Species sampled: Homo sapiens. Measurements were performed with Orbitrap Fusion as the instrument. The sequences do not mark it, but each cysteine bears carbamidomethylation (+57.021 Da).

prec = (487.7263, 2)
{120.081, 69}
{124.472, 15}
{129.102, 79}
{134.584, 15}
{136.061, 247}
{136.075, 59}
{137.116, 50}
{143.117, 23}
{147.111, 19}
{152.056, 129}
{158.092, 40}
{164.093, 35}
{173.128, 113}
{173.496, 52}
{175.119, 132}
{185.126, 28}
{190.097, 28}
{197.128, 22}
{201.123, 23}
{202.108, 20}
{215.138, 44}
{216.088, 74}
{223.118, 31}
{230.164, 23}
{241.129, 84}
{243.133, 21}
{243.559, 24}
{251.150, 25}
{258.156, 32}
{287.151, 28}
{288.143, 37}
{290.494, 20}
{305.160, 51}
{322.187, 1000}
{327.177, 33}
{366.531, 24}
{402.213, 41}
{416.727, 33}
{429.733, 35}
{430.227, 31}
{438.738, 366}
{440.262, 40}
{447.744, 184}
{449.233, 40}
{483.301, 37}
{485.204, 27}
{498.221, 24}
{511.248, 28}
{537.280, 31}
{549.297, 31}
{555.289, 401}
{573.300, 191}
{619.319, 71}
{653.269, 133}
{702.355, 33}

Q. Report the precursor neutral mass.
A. Neutral mass = 2 × (m/z − 1.00728) = 973.438 Da.

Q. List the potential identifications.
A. TRS(ph)LDFR (0.99)

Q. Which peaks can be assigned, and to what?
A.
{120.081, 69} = imm F
{124.472, 15} = unknown
{129.102, 79} = unknown
{134.584, 15} = unknown
{136.061, 247} = unknown
{136.075, 59} = unknown
{137.116, 50} = unknown
{143.117, 23} = unknown
{147.111, 19} = unknown
{152.056, 129} = unknown
{158.092, 40} = y1-NH3+
{164.093, 35} = unknown
{173.128, 113} = unknown
{173.496, 52} = unknown
{175.119, 132} = y1+
{185.126, 28} = unknown
{190.097, 28} = unknown
{197.128, 22} = unknown
{201.123, 23} = unknown
{202.108, 20} = unknown
{215.138, 44} = unknown
{216.088, 74} = unknown
{223.118, 31} = unknown
{230.164, 23} = a2+
{241.129, 84} = b2-NH3+
{243.133, 21} = unknown
{243.559, 24} = unknown
{251.150, 25} = unknown
{258.156, 32} = b2+
{287.151, 28} = unknown
{288.143, 37} = unknown
{290.494, 20} = unknown
{305.160, 51} = y2-NH3+
{322.187, 1000} = y2+
{327.177, 33} = b3-H3PO4+
{366.531, 24} = unknown
{402.213, 41} = unknown
{416.727, 33} = unknown
{429.733, 35} = unknown
{430.227, 31} = unknown
{438.738, 366} = parent-H3PO4++
{440.262, 40} = b4-H3PO4+
{447.744, 184} = unknown
{449.233, 40} = unknown
{483.301, 37} = unknown
{485.204, 27} = unknown
{498.221, 24} = unknown
{511.248, 28} = unknown
{537.280, 31} = unknown
{549.297, 31} = unknown
{555.289, 401} = b5-H3PO4+
{573.300, 191} = unknown
{619.319, 71} = y5-H3PO4+
{653.269, 133} = b5+
{702.355, 33} = b6-H3PO4+

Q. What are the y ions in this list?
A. y1 and y2.

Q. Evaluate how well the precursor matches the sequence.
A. The theoretical m/z is 487.7264, which gives an error of -0.2 ppm.

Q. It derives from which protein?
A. Rabenosyn-5 (RBSN, Q9H1K0), residues 546 to 552.

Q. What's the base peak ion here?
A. m/z 322.187 is y2+: the last 2 residues (FR), charge 1+.